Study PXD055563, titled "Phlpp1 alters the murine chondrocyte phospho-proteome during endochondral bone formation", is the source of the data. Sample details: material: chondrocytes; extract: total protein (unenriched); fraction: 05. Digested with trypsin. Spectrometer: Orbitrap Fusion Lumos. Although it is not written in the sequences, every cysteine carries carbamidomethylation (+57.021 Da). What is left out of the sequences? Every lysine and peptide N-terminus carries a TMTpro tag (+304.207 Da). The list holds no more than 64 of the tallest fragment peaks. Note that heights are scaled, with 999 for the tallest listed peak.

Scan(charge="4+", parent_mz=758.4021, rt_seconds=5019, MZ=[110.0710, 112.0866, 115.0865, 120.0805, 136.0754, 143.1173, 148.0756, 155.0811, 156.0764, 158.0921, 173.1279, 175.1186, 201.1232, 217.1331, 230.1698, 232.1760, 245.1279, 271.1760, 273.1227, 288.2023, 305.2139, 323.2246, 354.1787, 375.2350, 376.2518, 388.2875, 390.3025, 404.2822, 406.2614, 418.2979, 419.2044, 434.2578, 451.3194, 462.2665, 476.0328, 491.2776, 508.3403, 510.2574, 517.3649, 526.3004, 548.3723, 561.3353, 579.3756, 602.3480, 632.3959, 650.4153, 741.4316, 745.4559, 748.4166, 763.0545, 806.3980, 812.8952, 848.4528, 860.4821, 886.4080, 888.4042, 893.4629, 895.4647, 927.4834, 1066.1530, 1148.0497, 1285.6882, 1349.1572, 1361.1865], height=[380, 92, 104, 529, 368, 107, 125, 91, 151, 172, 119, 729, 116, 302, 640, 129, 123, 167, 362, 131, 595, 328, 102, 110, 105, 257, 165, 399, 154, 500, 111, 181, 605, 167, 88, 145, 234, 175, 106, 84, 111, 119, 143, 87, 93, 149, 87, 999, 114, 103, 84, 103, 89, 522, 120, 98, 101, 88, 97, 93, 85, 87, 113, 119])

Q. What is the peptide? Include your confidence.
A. VIDRFDEGEEEKDDLAVSSIR (99%)

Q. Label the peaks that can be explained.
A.
112.0866 → imm. R-NH3
120.0805 → imm. F
158.0921 → y1-NH3
175.1186 → y1
271.1760 → y2-NH3
288.2023 → y2
305.2139 → tag ion
375.2350 → y3
404.2822 → b1
419.2044 → int DRF
462.2665 → y4
517.3649 → b2
561.3353 → y5
632.3959 → b3
745.4559 → y7
860.4821 → y8